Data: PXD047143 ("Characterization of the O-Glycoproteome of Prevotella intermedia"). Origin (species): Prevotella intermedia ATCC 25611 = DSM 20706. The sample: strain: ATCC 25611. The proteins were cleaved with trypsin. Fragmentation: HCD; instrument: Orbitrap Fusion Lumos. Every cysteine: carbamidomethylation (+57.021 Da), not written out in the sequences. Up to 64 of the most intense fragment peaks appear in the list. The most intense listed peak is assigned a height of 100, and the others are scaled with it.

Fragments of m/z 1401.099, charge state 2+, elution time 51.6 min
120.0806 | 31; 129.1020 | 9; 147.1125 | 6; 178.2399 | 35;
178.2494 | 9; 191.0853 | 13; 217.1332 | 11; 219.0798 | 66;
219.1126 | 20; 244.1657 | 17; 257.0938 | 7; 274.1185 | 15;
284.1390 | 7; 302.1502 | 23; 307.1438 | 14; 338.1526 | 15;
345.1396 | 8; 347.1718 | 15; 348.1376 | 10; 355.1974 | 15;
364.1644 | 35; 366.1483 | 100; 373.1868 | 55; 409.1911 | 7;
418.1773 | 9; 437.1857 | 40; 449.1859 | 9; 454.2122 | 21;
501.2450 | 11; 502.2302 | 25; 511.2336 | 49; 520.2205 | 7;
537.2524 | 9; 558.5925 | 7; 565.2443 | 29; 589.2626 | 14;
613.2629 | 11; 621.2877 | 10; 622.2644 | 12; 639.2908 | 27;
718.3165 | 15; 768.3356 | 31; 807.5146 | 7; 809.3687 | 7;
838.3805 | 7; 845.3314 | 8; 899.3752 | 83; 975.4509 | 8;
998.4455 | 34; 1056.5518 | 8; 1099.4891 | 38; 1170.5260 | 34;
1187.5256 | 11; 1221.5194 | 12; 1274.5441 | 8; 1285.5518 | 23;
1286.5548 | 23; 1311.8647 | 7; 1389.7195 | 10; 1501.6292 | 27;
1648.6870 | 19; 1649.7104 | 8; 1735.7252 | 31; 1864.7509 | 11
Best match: M(ox)AFAQPFQESFTDDATVMEQFGCK
Conf.: 0.99
Mods: oxidation on M1
Theoretical neutral mass: 2800.1819 Da
Matched intensity: 76%
Bond coverage: 19 of 23
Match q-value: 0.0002
Stretches of unproven order: M1-A2, P6-F7, Q8-E9, T12-D13
Fragment ions:
120.0806	Imm-F
129.1020	y1-H2O
147.1125	y1
191.0853	a2
219.0798	b2
219.1126	int(AF)
302.1502	b3-CH4SO
307.1438	y2
338.1526	a3
345.1396	int(QES)
347.1718	int(FAQ)
348.1376	b3-H2O
364.1644	y3
366.1483	b3
373.1868	b4-CH4SO
409.1911	a4
437.1857	b4
501.2450	b5-CH4SO
502.2302	int(PFQE)
511.2336	y4
537.2524	a5
565.2443	b5
589.2626	int(PFQES)
622.2644	y5-NH3
639.2908	y5
768.3356	y6
809.3687	b7
899.3752	y7
998.4455	y8
1099.4891	y9
1170.5260	y10
1285.5518	y11
1286.5548	y11 13C
1501.6292	y13
1648.6870	y14
1735.7252	y15